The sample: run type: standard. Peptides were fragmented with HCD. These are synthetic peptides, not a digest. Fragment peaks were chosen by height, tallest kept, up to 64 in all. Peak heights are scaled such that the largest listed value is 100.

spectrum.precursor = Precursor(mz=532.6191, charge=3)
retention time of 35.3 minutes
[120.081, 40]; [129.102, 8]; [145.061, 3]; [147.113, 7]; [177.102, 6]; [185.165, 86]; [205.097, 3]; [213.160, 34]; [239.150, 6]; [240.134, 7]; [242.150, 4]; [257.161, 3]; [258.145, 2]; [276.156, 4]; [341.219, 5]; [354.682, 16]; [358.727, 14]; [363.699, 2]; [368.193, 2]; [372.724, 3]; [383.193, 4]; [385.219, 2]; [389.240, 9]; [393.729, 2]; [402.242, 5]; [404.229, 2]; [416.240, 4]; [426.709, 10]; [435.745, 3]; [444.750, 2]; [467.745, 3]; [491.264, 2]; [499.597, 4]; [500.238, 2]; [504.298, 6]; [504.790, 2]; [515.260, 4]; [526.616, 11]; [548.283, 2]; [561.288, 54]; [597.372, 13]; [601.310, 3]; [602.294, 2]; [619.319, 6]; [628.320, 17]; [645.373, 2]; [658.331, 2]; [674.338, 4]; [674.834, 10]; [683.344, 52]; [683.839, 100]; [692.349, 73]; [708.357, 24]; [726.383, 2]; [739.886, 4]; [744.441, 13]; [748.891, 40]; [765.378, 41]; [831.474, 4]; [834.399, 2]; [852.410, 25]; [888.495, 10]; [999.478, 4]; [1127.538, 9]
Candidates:
1) VIQKGAFSGFGDLEK, 99%
Chemical formula: C73H114N18O22
Calculated monoisotopic mass: 1594.8355 Da
Precursor error: -0.0 ppm
Order taken from the database: G5-A6, G11-D12
What each peak is:
[120.081, 40] (imm. F); [129.102, 8] (y1-H2O+); [145.061, 3] (SG internal); [147.113, 7] (y1+); [177.102, 6] (GF-CO internal); [185.165, 86] (a2+); [205.097, 3] (GF internal); [213.160, 34] (b2+); [239.150, 6] (unassigned); [240.134, 7] (unassigned); [242.150, 4] (IQ internal); [257.161, 3] (QK internal); [258.145, 2] (y2-H2O+); [276.156, 4] (y2+); [341.219, 5] (b3+); [354.682, 16] (y6++); [358.727, 14] (unassigned); [363.699, 2] (unassigned); [368.193, 2] (unassigned); [372.724, 3] (b7++); [383.193, 4] (y7++); [385.219, 2] (QKGA internal); [389.240, 9] (y3+); [393.729, 2] (unassigned); [402.242, 5] (unassigned); [404.229, 2] (KGAF internal); [416.240, 4] (b8++); [426.709, 10] (y8++); [435.745, 3] (b9-H2O++); [444.750, 2] (b9++); [467.745, 3] (unassigned); [491.264, 2] (unassigned); [499.597, 4] (y14+++); [500.238, 2] (y9++); [504.298, 6] (unassigned); [504.790, 2] (unassigned); [515.260, 4] (unassigned); [526.616, 11] (precursor-H2O+++); [548.283, 2] (unassigned); [561.288, 54] (y5+); [597.372, 13] (b6+); [601.310, 3] (unassigned); [602.294, 2] (unassigned); [619.319, 6] (y12-H2O++); [628.320, 17] (y12++); [645.373, 2] (unassigned); [658.331, 2] (unassigned); [674.338, 4] (unassigned); [674.834, 10] (unassigned); [683.344, 52] (y13-H2O++); [683.839, 100] (y13-NH3++); [692.349, 73] (y13++); [708.357, 24] (y6+); [726.383, 2] (unassigned); [739.886, 4] (y14-H2O++); [744.441, 13] (b7+); [748.891, 40] (y14++); [765.378, 41] (y7+); [831.474, 4] (b8+); [834.399, 2] (y8-H2O+); [852.410, 25] (y8+); [888.495, 10] (b9+); [999.478, 4] (y9+); [1127.538, 9] (y11+)